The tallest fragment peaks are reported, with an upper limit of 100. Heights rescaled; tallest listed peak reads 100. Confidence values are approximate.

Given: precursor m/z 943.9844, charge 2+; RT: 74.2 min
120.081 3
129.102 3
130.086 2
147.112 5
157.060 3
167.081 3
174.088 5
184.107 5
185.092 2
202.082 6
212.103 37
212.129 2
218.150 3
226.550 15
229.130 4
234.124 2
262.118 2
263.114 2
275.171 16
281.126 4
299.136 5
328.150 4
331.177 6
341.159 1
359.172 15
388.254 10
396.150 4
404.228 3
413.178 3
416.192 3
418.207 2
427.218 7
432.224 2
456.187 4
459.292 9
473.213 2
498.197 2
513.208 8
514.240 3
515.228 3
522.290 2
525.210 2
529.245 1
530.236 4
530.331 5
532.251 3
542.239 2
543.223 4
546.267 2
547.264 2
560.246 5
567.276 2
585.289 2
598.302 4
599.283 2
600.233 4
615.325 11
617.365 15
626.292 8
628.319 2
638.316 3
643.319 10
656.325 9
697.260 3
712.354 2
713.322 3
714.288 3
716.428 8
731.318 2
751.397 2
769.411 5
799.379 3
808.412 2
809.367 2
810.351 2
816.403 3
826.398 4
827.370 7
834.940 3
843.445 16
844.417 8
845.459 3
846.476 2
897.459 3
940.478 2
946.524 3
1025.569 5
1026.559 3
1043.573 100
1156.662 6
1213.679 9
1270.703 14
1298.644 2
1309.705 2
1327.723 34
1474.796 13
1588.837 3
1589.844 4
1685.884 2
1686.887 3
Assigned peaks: y1 +K at 147.112, y2 +A at 218.150, y3 +G at 275.171, y4 +I at 388.254, y5 +A at 459.292, y6 +A at 530.331, y7 +S at 617.365, y8 +V at 716.428, y10 +TE at 946.524, y11 +P at 1043.573, y11(2+) at 522.290, y12 +L at 1156.662, y13 +G at 1213.679, y14 +G at 1270.703, y15 +G at 1327.723, y16 +F at 1474.796, y17 +N at 1588.837, y18 +P at 1685.884, y18(2+) at 843.445, b2 +NS at 202.082, b3 +P at 299.136, b4 +N at 413.178, b5 +F at 560.246, b8 +GGG at 731.318, y1-H2O at 129.102, y1-NH3 at 130.086, y11-H2O at 1025.569, y11-NH3 at 1026.559, y15-H2O at 1309.705, y18-NH3(2+) at 834.940, b3-H2O at 281.126, b4-NH3 at 396.150, b5-H2O at 542.239, b5-NH3 at 543.223, b8-NH3 at 714.288, b9-NH3 at 827.370, a2 at 174.088, a5 at 532.251, SP-H2O internal at 167.081, PN-CO internal at 184.107, SP internal at 185.092, PN internal at 212.103, NF-CO internal at 234.124, NF internal at 262.118, PTE internal at 328.150, PNF internal at 359.172, PNFG internal at 416.192, PTEV internal at 427.218, PNFGG internal at 473.213, PNFGGG internal at 530.236, PTEVSA internal at 585.289, immonium F at 120.081, y17 isotope at 1589.844, y18 isotope at 1686.887
Proposed peptide: NSPNFGGGLPTEVSAAIGAK (confidence 99%)
Elemental formula: C82H131N23O28; Monoisotopic mass: 1885.9534 Da; Error: +0.5 ppm; Intensity explained: 72%; Backbone bonds with an ion: 17 of 19; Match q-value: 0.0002; Measured neutral mass: 1885.954 Da; Stretches of unproven order: N1-S2, T11-E12

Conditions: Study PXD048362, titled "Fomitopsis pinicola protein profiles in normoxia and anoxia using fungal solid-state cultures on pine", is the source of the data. Species: Fomitopsis pinicola. Proteolytic enzyme: trypsin. The spectra were recorded on Orbitrap Exploris 480.